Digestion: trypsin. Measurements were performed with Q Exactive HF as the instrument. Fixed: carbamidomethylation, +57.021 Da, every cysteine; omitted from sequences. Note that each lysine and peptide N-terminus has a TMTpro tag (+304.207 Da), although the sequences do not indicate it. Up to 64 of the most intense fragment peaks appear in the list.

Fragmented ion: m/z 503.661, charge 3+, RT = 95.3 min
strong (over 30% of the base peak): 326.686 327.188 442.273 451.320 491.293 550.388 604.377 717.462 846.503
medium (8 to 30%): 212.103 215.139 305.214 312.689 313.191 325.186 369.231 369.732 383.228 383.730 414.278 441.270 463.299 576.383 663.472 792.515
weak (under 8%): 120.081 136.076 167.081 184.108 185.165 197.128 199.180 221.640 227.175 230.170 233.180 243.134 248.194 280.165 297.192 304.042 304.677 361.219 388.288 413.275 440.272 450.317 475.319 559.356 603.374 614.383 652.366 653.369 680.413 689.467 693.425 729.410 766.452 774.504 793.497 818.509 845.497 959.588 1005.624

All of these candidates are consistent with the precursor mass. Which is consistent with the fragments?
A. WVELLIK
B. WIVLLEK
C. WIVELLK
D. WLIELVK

The peptide is WLIELVK (D). Totals of matched b and y ions: 2 for A, 3 for B, 3 for C and 9 for D.

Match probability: 0.99
Fragment ions: 199.180 = internal LI-CO | 215.139 = internal IE-CO | 227.175 = internal LI | 243.134 = internal IE | 305.214 = tag ion | 451.320 = y1 | 463.299 = a1 | 491.293 = b1 | 550.388 = y2 | 576.383 = a2 | 604.377 = b2 | 663.472 = y3 | 689.467 = a3 | 717.462 = b3 | 774.504 = y4-H2O | 792.515 = y4 | 818.509 = a4 | 846.503 = b4 | 959.588 = b5